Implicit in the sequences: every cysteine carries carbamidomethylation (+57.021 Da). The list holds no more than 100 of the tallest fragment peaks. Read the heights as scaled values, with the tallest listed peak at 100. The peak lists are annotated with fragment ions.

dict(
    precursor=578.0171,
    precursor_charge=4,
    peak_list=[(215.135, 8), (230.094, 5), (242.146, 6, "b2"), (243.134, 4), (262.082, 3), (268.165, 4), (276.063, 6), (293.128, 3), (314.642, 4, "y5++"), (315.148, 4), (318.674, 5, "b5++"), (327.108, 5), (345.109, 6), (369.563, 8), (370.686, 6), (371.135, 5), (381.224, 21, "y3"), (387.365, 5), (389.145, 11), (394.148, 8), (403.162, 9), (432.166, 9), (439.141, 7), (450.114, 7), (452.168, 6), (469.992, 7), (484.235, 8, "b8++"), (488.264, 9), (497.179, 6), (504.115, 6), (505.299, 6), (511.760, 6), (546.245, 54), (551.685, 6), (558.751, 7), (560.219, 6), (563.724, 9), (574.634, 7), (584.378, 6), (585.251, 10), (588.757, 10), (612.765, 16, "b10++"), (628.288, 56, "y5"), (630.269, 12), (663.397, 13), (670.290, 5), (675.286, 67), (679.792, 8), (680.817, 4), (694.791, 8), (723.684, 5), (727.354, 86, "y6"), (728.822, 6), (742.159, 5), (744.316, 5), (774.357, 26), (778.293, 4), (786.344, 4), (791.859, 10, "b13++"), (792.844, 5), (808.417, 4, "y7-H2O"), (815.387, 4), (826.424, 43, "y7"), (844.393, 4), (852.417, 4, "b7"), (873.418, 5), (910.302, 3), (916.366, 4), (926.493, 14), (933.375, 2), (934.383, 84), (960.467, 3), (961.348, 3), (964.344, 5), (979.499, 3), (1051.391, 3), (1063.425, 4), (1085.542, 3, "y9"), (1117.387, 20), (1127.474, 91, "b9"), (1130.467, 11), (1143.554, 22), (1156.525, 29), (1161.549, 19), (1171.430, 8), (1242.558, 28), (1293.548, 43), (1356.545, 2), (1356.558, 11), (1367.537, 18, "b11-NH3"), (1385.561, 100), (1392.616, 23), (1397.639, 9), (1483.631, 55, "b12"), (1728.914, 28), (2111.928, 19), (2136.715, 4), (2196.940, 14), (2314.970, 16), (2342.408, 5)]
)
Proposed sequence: LQKHEDTDCPCVVVSCPHK, very high
Mods: only the fixed ones | Chemical formula: C95H153N29O32S3 | Protein: TNF receptor-associated factor 3 (Traf3, Q60803) | Residues: 188-206 | Order not fixed by the main ion series: L1-Q2, K3-E5, D6-T7, C11-V12, S15-C16, P17-K19

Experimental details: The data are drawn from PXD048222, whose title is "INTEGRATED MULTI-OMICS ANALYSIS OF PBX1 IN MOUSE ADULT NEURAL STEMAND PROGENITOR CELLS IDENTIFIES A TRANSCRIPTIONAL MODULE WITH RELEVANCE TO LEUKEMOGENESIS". The sample comes from Mus musculus. Proteins were digested with trypsin. Instrument | timsTOF Pro 2. Where isotope peaks gave a fragment's charge, it was converted to its singly charged m/z.